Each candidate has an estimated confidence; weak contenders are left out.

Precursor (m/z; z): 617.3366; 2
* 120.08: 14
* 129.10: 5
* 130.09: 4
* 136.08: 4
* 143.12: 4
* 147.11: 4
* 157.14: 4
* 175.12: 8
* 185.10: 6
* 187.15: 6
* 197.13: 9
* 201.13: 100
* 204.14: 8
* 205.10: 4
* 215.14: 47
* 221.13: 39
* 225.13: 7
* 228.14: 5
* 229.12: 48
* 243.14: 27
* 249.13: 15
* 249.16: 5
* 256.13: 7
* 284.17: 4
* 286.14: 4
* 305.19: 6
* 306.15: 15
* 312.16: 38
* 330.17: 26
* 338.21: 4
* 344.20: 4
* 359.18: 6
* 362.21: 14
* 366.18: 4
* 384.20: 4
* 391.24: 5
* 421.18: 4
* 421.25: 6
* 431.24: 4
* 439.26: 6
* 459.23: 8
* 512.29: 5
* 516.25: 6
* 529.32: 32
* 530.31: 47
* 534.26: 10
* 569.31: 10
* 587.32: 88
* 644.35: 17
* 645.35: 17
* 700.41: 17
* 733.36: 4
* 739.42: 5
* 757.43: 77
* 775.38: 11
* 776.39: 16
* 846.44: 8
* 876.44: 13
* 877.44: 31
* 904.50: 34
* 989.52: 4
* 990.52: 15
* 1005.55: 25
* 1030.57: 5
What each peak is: 147.11 y1 | 204.14 y2 | 305.19 y3 | 362.21 y4 | 587.32 y7 | 700.41 y8 | 757.43 y9 | 904.50 y10 | 1005.55 y11 | 229.12 b2 | 330.17 b3 | 534.26 b5 | 129.10 y1-H2O | 130.09 y1-NH3 | 344.20 y4-H2O | 512.29 y6-H2O | 569.31 y7-H2O | 739.42 y9-H2O | 312.16 b3-H2O | 459.23 b4-H2O | 516.25 b5-H2O | 201.13 a2 | 187.15 int. IT-CO | 197.13 int. IT-H2O | 215.14 int. IT | 221.13 int. TF-CO | 228.14 int. GIG | 249.13 int. TF | 306.15 int. TFG | 384.20 int. PAGTG | 120.08 imm F
Peptide: DITFGIGPAGTGK [firm, 99%]
Mods: none; Cleavages seen: 9 of 12; Stretches of unproven order: D1-I2, G7-A9

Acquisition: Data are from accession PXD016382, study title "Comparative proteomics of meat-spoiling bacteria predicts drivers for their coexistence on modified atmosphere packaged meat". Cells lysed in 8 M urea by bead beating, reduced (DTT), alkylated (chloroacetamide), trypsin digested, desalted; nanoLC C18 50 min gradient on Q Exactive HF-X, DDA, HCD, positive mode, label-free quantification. Sample details: material: bacterial cells; medium: meat simulation medium; time: exponential growth phase. Peptides were produced with trypsin as the protease. Spectra were recorded on Q Exactive HF-X using HCD fragmentation.